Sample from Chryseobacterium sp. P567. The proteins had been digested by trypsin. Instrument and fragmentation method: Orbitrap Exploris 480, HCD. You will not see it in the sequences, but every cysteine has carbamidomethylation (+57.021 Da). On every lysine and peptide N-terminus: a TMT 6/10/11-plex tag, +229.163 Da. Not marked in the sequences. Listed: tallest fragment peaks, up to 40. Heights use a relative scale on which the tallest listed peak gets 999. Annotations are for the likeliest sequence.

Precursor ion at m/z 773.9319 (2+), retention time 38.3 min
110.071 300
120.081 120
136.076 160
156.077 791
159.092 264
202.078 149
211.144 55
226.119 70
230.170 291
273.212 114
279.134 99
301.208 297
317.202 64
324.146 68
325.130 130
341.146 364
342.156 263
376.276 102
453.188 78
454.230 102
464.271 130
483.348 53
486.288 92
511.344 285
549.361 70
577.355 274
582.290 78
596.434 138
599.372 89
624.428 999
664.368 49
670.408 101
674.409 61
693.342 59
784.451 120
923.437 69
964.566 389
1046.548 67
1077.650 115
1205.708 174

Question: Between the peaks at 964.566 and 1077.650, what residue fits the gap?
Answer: Difference 113.084, in line with leucine or isoleucine (L/I) (residue mass 113.084).

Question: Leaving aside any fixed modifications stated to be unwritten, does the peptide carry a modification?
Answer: No modifications to list.

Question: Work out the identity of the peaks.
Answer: y1+ +H at 156.08; y2+ +W at 342.16; y7+ at 923.44; b1+ +A at 301.21; b3+ +PL at 511.34; b4+ +L at 624.43; b7+ +PQD at 964.57; b8+ +I at 1077.65; b9+ +Q at 1205.71; y2-H2O+ at 324.15; y3-NH3+ at 453.19; a1+ at 273.21; a3+ at 483.35; a4+ at 596.43; PL internal at 211.14; PQ internal at 226.12; PQD internal at 341.15; LPQD internal at 454.23; PQDIQ internal at 582.29; PLLPQD internal at 664.37; H immonium at 110.07; W immonium at 159.09; tag ion at 230.17

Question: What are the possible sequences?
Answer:
1. APLLPQDIQWH, 0.99

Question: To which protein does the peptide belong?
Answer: Pyridoxal phosphate homeostasis protein (EU348_21550, A0A411DT85, Chryseobacterium indologenes), residues 55 to 65.

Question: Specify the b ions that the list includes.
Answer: b1, b3, b4, b7, b8 and b9.